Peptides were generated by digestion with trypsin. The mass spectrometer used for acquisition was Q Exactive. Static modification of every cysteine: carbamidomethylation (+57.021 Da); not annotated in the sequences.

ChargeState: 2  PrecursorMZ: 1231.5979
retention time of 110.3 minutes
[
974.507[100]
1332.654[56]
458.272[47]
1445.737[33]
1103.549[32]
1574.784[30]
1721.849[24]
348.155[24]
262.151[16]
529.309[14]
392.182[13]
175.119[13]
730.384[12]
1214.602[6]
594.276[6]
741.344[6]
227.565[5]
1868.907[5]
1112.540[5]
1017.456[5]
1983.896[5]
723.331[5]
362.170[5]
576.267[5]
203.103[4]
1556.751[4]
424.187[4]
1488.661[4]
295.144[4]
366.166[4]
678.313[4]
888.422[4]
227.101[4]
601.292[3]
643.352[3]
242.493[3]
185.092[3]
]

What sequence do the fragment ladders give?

Since the precursor at m/z 1231.5979 has charge 2+, its neutral mass is 2461.181 Da.

y ladder (C-terminus first), start = water + proton (19.018):
y1 175.119: +156.101 = R
y2 262.151: +87.032 = S
y4 458.272: +196.121 = a gap, perhaps P + V
y5 529.309: +71.037 = A
y6 643.352: +114.043 = N
y7 730.384: +87.032 = S
y9 974.507: +244.123 = a gap, perhaps F + P, or L/I + M
y10 1103.549: +129.042 = E
y12 1332.654: +229.105 = a gap, perhaps Q + T
y13 1445.737: +113.083 = L/I
y14 1574.784: +129.047 = E
y15 1721.849: +147.065 = F
y16 1868.907: +147.058 = F
MH+ exceeds the last y ion by 593.28, corresponding to an unresolved gap

b fragments, read from the N-terminus, starting with one proton (1.007):
b2 203.103: +202.096 = a gap, perhaps A + M, or T + T
b3 366.166: +163.063 = Y
b5 594.276: +228.110 = a gap, perhaps D + L/I, or E + V, or M + P
b6 741.344: +147.068 = F
b7 888.422: +147.078 = F
b8 1017.456: +129.034 = E

Sequence with mass gaps: {202.096}Y{228.110}FFEL{229.105}E{244.123}SNA{196.121}SR. Leu and Ile weigh the same, so both are written L.

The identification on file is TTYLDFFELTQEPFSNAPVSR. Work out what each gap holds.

202.096 = TT (calculated 202.095)
228.110 = LD (calculated 228.111)
229.105 = TQ (calculated 229.106)
244.123 = PF (calculated 244.121)
196.121 = PV (calculated 196.121)
Peptide mass: 2461.180 Da (calculated).

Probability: 99%
Ion assignments: 175.119: y1, 185.092: b2-H2O, 203.103: b2, 227.101: int(EP), 262.151: y2, 295.144: int(FF), 348.155: b3-H2O, 366.166: b3, 392.182: int(YLD), 424.187: int(FFE), 458.272: y4, 529.309: y5, 576.267: b5-H2O, 594.276: b5, 643.352: y6, 723.331: b6-H2O, 730.384: y7, 741.344: b6, 888.422: b7, 974.507: y9, 1017.456: b8, 1103.549: y10, 1332.654: y12, 1445.737: y13, 1574.784: y14, 1721.849: y15, 1868.907: y16